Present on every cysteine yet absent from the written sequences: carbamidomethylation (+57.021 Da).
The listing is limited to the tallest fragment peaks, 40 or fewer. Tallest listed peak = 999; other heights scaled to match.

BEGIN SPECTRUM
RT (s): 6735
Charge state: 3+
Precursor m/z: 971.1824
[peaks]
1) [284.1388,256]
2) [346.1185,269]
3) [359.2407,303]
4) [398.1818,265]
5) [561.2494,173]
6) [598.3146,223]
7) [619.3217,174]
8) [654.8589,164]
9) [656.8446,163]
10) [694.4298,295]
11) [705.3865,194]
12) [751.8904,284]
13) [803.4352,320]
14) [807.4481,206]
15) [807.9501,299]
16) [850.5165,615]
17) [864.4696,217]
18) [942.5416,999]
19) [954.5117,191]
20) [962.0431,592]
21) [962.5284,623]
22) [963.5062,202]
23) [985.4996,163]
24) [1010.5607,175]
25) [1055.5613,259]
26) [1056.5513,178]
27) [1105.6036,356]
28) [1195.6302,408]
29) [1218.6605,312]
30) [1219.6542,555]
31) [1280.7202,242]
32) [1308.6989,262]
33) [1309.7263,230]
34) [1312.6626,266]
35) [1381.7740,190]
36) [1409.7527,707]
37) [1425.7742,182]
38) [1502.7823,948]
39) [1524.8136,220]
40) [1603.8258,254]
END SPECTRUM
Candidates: {"VVREPIGVCGQITPWNYPLLQASWK": "strong, 90%"}
Chemical formula: C135H207N35O35S
Calculated monoisotopic mass: 2910.5215 Da
Error: +1.3 ppm
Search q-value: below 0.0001
Taxon: Bacillus atrophaeus
Observed mass: 2910.525 Da
Fragment matches:
mz,ion
284.1388,PW internal
346.1185,CGQ internal
398.1818,PWN internal
561.2494,PWNY internal
598.3146,b11 2+
619.3217,y5
654.8589,b12 2+
694.4298,b6
705.3865,b13 2+
751.8904,y12 2+
850.5165,b8
942.5416,y8
985.4996,b17 2+
1010.5607,b9
1105.6036,y9
1195.6302,b11
1219.6542,y10
1280.7202,a12
1308.6989,b12
1409.7527,b13
1502.7823,y12
1603.8258,y13

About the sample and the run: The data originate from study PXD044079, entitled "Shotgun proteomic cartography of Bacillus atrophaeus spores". The sample was obtained from Bacillus atrophaeus ATCC 9372. Experimental condition: strain: ATCC 9372; material: spores; extract: SDS-PAGE single band, trypsin digest. The protein sample was treated with trypsin for digestion. Measured on Q Exactive HF.